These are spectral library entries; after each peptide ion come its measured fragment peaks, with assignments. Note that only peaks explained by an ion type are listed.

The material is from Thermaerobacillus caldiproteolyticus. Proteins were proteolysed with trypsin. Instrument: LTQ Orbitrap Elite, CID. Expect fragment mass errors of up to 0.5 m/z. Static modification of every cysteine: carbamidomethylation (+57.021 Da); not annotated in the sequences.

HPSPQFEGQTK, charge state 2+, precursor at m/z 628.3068
	Mz: 235.06 | I: 10 | assignment: b2
	Mz: 467.77 | I: 6 | assignment: y8 2+
	Mz: 559.89 | I: 15 | assignment: y10 2+
	Mz: 619.47 | I: 100 | assignment: p-H2O 2+
	Mz: 934.43 | I: 8 | assignment: y8
	Mz: 935.47 | I: 5 | assignment: y8 isotope
	Mz: 1003.43 | I: 6 | assignment: y9-H2O
	Mz: 1021.48 | I: 15 | assignment: y9
	Mz: 1022.42 | I: 8 | assignment: y9 isotope
	Mz: 1118.61 | I: 5 | assignment: y10
	Mz: 1119.62 | I: 2 | assignment: y10 isotope
Probability correct: 99%

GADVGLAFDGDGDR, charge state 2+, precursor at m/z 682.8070
	Mz: 244.08 | I: 8 | assignment: b3
	Mz: 315.13 | I: 10 | assignment: a4
	Mz: 400.36 | I: 7 | assignment: b5
	Mz: 485.42 | I: 9 | assignment: a6
	Mz: 495.25 | I: 14 | assignment: b6-H2O
	Mz: 513.27 | I: 30 | assignment: b6
	Mz: 519.21 | I: 28 | assignment: y5
	Mz: 520.22 | I: 6 | assignment: y5 isotope
	Mz: 561.43 | I: 17 | assignment: y11 2+
	Mz: 566.36 | I: 13 | assignment: b7-H2O
	Mz: 584.30 | I: 57 | assignment: b7
	Mz: 585.32 | I: 11 | assignment: b7 isotope
	Mz: 619.02 | I: 10 | assignment: y12 2+
	Mz: 634.28 | I: 36 | assignment: y6
	Mz: 635.37 | I: 10 | assignment: y6 isotope
	Mz: 674.03 | I: 57 | assignment: p-H2O 2+
	Mz: 713.37 | I: 8 | assignment: b8-H2O
	Mz: 731.47 | I: 17 | assignment: b8
	Mz: 781.37 | I: 100 | assignment: y7
	Mz: 782.37 | I: 27 | assignment: y7 isotope
	Mz: 846.48 | I: 13 | assignment: b9
	Mz: 852.41 | I: 83 | assignment: y8
	Mz: 853.42 | I: 33 | assignment: y8 isotope
	Mz: 965.50 | I: 23 | assignment: y9
	Mz: 966.54 | I: 11 | assignment: y9 isotope
	Mz: 1022.52 | I: 56 | assignment: y10
	Mz: 1023.55 | I: 21 | assignment: y10 isotope
	Mz: 1190.66 | I: 26 | assignment: b13
	Mz: 1191.60 | I: 13 | assignment: b13 isotope
Probability correct: 99%

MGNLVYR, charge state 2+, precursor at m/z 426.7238
	Mz: 160.99 | I: 3 | assignment: a2
	Mz: 175.24 | I: 10 | assignment: y1
	Mz: 189.00 | I: 12 | assignment: b2
	Mz: 285.02 | I: 3 | assignment: b3-H2O
	Mz: 303.05 | I: 24 | assignment: b3
	Mz: 338.19 | I: 57 | assignment: y2
	Mz: 388.17 | I: 28 | assignment: a4
	Mz: 399.19 | I: 6 | assignment: b4-NH3
	Mz: 416.15 | I: 36 | assignment: b4
	Mz: 417.46 | I: 41 | assignment: p-H2O 2+
	Mz: 437.23 | I: 100 | assignment: y3
	Mz: 438.18 | I: 22 | assignment: y3 isotope
	Mz: 498.18 | I: 13 | assignment: b5-NH3
	Mz: 499.29 | I: 4 | assignment: b5-NH3 isotope
	Mz: 515.22 | I: 18 | assignment: b5
	Mz: 550.31 | I: 36 | assignment: y4
	Mz: 551.29 | I: 12 | assignment: y4 isotope
	Mz: 661.26 | I: 6 | assignment: b6-NH3
	Mz: 664.37 | I: 36 | assignment: y5
	Mz: 665.56 | I: 13 | assignment: y5 isotope
	Mz: 704.40 | I: 12 | assignment: y6-NH3
	Mz: 705.37 | I: 5 | assignment: y6-NH3 isotope
	Mz: 721.36 | I: 66 | assignment: y6
	Mz: 722.40 | I: 28 | assignment: y6 isotope
Probability correct: 99%